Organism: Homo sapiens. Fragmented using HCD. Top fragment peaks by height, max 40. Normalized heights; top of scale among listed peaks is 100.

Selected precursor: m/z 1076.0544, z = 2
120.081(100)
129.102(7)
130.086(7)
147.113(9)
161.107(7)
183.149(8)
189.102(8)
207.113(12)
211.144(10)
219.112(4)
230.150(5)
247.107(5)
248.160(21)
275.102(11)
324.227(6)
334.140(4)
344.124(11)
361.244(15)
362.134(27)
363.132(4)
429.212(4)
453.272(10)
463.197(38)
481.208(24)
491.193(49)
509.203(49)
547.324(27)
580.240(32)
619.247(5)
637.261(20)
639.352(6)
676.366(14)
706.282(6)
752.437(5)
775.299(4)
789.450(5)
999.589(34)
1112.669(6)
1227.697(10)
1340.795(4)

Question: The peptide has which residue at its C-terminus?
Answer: Lysine, i.e. K.

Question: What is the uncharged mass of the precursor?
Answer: The m/z less the proton mass (1.00728), all multiplied by 2, is 2150.094 Da.

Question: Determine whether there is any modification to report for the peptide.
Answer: Affirmative: cyclisation to pyroglutamate on the N-terminus.

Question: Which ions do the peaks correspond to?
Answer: {"147.113": "y1+", "248.160": "y2+", "361.244": "y3+", "547.324": "y4+", "676.366": "y5+", "789.450": "y6+", "999.589": "y8+", "1112.669": "y9+", "1227.697": "y10+", "275.102": "b2+", "362.134": "b3+", "509.203": "b4+", "580.240": "b5+", "637.261": "b6+", "129.102": "y1-H2O+", "130.086": "y1-NH3+", "230.150": "y2-H2O+", "344.124": "b3-H2O+", "491.193": "b4-H2O+", "619.247": "b6-H2O+", "706.282": "b7-H2O+", "247.107": "a2+", "334.140": "a3+", "481.208": "a4+", "183.149": "int LP-CO", "211.144": "int LP", "219.112": "int FA", "324.227": "int LPL", "429.212": "int LEW", "453.272": "int PLLE", "639.352": "int PLLEW", "752.437": "int PLLEWL", "120.081": "Imm-F"}

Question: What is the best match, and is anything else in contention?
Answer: (pyro)-QYSFAGSSIDLPLLEWLTK
Probability: 0.99

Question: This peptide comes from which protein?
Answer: Guanine deaminase (GDA, Q9Y2T3), residues 87 to 105.

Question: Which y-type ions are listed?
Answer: y1, y2, y3, y4, y5, y6, y8, y9 and y10.

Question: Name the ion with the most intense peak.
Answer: Peak at m/z 120.081, assigned Imm-F: the immonium ion of phenylalanine.

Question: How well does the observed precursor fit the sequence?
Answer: The calculated value is m/z 1076.0541, and the resulting error is +0.3 ppm.